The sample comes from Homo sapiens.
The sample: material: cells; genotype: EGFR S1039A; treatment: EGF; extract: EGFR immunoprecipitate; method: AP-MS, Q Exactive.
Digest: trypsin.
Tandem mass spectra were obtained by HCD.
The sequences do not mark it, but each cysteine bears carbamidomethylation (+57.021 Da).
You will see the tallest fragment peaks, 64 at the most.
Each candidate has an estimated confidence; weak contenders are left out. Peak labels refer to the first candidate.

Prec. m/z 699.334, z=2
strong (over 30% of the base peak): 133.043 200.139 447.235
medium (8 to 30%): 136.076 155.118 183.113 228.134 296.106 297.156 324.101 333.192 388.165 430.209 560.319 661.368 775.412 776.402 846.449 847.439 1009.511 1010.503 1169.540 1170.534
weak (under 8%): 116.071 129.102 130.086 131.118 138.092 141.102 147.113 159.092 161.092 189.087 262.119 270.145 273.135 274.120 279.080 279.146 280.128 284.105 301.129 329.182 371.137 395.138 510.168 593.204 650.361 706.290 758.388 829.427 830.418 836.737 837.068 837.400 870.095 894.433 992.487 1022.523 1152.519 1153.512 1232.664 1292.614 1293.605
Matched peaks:
y1-H2O	129.102
y1-NH3	130.086
imm. C(cam)	133.043
imm. Y	136.076
y1	147.113
imm. W	159.092
a2	200.139
b2	228.134
NW-CO internal	273.135
LC internal	274.120
CY-CO internal	296.106
NW internal	301.129
CY internal	324.101
NTI internal	329.182
y2	333.192
b3-NH3	371.137
b3	388.165
CYA internal	395.138
y3-NH3	430.209
y3	447.235
y4	560.319
y5	661.368
y6-NH3	758.388
y6	775.412
y7-NH3	829.427
y7	846.449
y8-NH3	992.487
y8	1009.511
y9-NH3	1152.519
y9	1169.540
y9 isotope	1170.534
Peptide matches:
* NLCYANTINWK at M+1 - 80%
* NLCYAN(deam)TINWK - 10%
Taxon: Homo sapiens
Observed mass: 1396.653 Da (M+1 peak)